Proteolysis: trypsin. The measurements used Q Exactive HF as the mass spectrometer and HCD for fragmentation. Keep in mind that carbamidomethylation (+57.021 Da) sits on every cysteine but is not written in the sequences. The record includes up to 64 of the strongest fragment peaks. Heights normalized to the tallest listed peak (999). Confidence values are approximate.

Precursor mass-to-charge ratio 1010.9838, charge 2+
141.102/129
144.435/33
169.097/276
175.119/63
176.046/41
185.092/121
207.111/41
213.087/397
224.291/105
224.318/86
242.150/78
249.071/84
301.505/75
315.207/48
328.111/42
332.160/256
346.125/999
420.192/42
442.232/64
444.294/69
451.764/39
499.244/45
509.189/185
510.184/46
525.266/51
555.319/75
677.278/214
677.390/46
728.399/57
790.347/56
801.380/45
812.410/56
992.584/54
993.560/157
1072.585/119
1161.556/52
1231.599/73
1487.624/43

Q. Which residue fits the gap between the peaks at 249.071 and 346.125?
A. The difference is 97.054, which corresponds to proline (P), residue mass 97.053.

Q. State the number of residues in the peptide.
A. The peptide has 19 residues.

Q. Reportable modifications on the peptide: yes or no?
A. Negative.

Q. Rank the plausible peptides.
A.
- AAVAELQEQGYALPAYPDD (0.99)

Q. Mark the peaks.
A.
141.102	internal-PA-CO
169.097	internal-PA
185.092	internal-PD-CO
213.087	internal-PD
242.150	b3
249.071	y2
328.111	y3-H2O
332.160	internal-PAY
346.125	y3
442.232	b5
509.189	y4
555.319	b6
677.278	y6
790.347	y7
812.410	b8
1231.599	b12

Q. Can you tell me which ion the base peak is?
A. The peak at m/z 346.125 is assigned to y3, which represents the last 3 residues (PDD), charge 1+.

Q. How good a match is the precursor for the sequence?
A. Theory gives m/z 1010.9786; the error is then +5.2 ppm.